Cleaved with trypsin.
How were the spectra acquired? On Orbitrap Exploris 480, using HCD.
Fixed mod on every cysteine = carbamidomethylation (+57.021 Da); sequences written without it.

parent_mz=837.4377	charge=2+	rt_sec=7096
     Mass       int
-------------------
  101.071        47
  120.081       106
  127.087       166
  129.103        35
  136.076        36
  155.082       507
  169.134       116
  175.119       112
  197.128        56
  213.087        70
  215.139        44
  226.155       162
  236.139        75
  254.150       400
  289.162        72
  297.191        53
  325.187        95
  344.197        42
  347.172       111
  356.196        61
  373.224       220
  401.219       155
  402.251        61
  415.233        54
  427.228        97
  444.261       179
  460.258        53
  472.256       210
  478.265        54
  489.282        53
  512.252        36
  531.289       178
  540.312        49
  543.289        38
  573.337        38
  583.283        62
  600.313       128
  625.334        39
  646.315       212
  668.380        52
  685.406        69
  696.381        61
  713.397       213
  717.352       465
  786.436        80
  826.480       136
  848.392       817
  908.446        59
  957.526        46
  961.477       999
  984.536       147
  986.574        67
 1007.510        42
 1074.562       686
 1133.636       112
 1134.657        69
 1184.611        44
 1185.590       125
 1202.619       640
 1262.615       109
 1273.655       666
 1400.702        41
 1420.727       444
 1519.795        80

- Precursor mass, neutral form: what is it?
  1672.861 Da [(m/z − 1.00728) × 2].

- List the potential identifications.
  GPVFAQLLMADEINR (near certain, 99%)

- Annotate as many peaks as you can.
  175.12 -> y1+ +R | 289.16 -> y2+ +N | 531.29 -> y4+ +EI | 646.32 -> y5+ +D | 717.35 -> y6+ +A | 848.39 -> y7+ +M | 961.48 -> y8+ +L | 1074.56 -> y9+ +L | 1202.62 -> y10+ +Q | 1273.66 -> y11+ +A | 1420.73 -> y12+ +F | 1519.80 -> y13+ +V | 155.08 -> b2+ +GP | 254.15 -> b3+ +V | 401.22 -> b4+ +F | 472.26 -> b5+ +A | 600.31 -> b6+ +Q | 713.40 -> b7+ +L | 826.48 -> b8+ +L | 957.53 -> b9+ +M | 1184.61 -> y10-H2O+ | 1185.59 -> y10-NH3+ | 236.14 -> b3-H2O+ | 583.28 -> b6-NH3+ | 127.09 -> a2+ | 226.16 -> a3+ | 373.22 -> a4+ | 444.26 -> a5+ | 685.41 -> a7+ | 169.13 -> int(PV-CO) | 197.13 -> int(PV) | 344.20 -> int(PVF) | 347.17 -> int(FAQ) | 415.23 -> int(PVFA) | 460.26 -> int(FAQL) | 543.29 -> int(PVFAQ) | 101.07 -> Q immonium | 120.08 -> F immonium

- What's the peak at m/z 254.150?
  The identity of the m/z 254.150 peak is b3+: the first 3 residues (GPV), charge 1+.

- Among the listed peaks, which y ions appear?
  y1, y2, y4, y5, y6, y7, y8, y9, y10, y11, y12 and y13.